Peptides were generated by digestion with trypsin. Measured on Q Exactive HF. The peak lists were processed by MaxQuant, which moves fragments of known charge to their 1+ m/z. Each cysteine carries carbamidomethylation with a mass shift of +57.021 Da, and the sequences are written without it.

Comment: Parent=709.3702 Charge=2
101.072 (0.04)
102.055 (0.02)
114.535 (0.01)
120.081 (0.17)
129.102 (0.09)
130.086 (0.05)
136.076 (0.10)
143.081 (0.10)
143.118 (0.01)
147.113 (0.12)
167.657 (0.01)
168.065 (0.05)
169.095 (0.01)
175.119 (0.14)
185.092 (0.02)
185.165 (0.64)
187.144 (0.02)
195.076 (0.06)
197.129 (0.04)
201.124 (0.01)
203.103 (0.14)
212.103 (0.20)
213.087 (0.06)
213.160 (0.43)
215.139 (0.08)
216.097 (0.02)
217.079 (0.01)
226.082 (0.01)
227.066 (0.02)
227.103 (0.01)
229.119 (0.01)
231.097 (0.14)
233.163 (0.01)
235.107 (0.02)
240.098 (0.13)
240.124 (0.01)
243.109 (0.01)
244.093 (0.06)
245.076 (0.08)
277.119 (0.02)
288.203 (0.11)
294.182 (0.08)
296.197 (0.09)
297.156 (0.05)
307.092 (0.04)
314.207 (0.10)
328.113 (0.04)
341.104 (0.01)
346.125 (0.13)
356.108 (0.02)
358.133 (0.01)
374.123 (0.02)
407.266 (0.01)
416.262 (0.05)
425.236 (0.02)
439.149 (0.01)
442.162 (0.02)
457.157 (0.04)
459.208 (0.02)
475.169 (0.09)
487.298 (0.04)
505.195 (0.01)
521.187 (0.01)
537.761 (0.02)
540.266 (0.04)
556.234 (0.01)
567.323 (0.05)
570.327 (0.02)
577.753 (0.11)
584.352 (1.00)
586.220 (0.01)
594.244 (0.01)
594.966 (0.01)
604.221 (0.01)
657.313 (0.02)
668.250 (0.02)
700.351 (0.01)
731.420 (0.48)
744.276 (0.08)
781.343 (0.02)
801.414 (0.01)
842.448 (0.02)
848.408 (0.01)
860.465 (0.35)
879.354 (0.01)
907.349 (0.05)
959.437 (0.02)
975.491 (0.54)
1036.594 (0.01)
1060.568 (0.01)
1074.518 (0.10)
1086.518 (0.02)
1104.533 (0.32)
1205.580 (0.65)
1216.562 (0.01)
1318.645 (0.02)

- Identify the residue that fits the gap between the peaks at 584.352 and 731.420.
  The residue mass of phenylalanine (F) is 147.068, which matches the gap of 147.068.

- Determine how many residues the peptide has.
  12 residues.

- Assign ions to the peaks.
  175.119	y1
288.203	y2
416.262	y3
487.298	y4
584.352	y5
731.420	y6
860.465	y7
975.491	y8
1104.533	y9
1205.580	y10
213.160	b2
314.207	b3
567.323	y5-NH3
842.448	y7-H2O
1086.518	y9-H2O
296.197	b3-H2O
425.236	b4-H2O
540.266	b5-H2O
185.165	a2
169.095	int PA
187.144	int LT-CO
197.129	int LT-H2O
203.103	int TE-CO
213.087	int TE-H2O
215.139	int LT
227.066	int ED-H2O
231.097	int TE
245.076	int ED
277.119	int EF
297.156	int PAQ
328.113	int TED-H2O
346.125	int TED
356.108	int EDE-H2O
374.123	int EDE
459.208	int LTED
475.169	int TEDE
521.187	int EDEF
101.072	immonium Q
102.055	immonium E
120.081	immonium F

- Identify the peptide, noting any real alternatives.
  VLTEDEFPAQLR
P(correct): 0.99